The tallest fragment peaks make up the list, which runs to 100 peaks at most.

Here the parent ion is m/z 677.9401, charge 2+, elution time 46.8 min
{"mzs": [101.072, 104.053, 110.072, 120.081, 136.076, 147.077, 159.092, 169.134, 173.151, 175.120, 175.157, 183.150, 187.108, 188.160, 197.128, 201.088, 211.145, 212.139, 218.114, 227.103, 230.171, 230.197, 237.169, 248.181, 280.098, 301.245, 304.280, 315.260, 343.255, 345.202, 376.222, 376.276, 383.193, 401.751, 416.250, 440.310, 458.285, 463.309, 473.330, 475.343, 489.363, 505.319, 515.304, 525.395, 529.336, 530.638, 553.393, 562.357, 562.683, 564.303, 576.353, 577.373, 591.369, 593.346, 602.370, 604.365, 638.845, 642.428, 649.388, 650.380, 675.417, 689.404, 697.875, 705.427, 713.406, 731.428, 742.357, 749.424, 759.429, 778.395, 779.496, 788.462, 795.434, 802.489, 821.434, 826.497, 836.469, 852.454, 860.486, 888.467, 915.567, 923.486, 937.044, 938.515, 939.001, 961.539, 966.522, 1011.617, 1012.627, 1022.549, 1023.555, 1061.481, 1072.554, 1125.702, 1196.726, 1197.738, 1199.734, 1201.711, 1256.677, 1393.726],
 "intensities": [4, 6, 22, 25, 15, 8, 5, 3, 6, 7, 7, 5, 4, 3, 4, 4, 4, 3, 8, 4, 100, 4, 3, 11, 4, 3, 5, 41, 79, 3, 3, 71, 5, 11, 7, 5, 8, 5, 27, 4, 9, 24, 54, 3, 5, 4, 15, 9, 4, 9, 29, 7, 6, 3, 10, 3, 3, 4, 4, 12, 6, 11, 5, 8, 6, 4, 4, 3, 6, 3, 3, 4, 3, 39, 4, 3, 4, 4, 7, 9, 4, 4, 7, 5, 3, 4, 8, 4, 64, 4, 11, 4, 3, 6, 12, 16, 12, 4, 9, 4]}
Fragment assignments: 230.171 (whole tag); 343.255 (b1); 376.276 (y1); 1012.627 (y7); 315.260 (a1); 802.489 (y5); 553.393 (b3); 401.751 (y5²⁺); 489.363 (y2); 458.285 (y6²⁺); 705.427 (y4); 440.310 (b2); 915.567 (y6); 525.395 (a3); 779.496 (b5)
Proposed sequence: (+229.16)-LPLPESLK(+229.16) (high)
Modified residues: a TMT 6/10/11-plex tag on the N-terminus and a TMT 6/10/11-plex tag on K8; Calculated monoisotopic mass: 1353.8637 Da; Precursor mass error: +1.4 ppm; Share of listed intensity explained: 42%; Precursor neutral mass: 1353.866 Da

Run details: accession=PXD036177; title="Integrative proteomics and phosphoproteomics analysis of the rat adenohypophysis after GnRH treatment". This sample is of Rattus norvegicus origin. Sample details: material: adenohypophysis; multiplexed conditions: negative control and GnRH (gonadorelin) treated. Digestion protease: trypsin. Instrument used: Q Exactive HF. Fragmentation used: HCD.